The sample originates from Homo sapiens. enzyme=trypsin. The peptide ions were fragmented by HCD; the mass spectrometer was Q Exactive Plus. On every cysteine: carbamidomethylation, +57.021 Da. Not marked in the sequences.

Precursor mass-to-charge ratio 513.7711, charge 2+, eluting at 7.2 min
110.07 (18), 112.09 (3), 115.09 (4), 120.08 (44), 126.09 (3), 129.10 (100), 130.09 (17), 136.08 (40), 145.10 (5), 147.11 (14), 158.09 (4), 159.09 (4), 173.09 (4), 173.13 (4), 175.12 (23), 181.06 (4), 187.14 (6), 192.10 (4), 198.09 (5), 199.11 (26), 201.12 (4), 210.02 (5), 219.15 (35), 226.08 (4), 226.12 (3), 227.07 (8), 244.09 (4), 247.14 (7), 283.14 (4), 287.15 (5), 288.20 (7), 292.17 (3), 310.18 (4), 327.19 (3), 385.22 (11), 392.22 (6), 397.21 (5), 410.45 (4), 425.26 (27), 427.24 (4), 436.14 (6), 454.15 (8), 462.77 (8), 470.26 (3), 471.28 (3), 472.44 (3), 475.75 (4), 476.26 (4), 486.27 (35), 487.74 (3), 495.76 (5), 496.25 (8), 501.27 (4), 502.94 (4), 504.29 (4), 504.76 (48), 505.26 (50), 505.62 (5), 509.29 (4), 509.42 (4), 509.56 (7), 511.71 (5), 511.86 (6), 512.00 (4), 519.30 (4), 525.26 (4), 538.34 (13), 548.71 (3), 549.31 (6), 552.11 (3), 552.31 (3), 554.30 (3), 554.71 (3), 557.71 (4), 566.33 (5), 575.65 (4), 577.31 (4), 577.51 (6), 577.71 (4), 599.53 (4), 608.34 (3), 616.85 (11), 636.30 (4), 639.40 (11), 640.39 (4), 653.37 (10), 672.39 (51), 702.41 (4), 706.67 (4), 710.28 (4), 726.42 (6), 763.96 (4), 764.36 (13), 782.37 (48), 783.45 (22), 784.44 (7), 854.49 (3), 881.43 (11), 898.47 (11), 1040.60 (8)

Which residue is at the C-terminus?
R = arginine.

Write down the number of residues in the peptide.
Residue count: 9.

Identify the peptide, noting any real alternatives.
QDGSTIHIR (99%)

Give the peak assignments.
175.12: y1
288.20: y2
425.26: y3
538.34: y4
639.40: y5
726.42: y6
783.45: y7
392.22: y7^2+
898.47: y8
244.09: b2
158.09: y1-NH3
881.43: y8-NH3
226.08: b2-H2O
227.07: b2-NH3
504.76: parent-H2O^2+
505.26: parent-NH3^2+
110.07: immonium H
112.09: immonium R-NH3

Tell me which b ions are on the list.
b2.

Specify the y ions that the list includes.
y1, y2, y3, y4, y5, y6, y7 and y8.

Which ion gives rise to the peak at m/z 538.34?
The peak at m/z 538.34 belongs to y4, i.e. the last 4 residues (IHIR), charge 1+.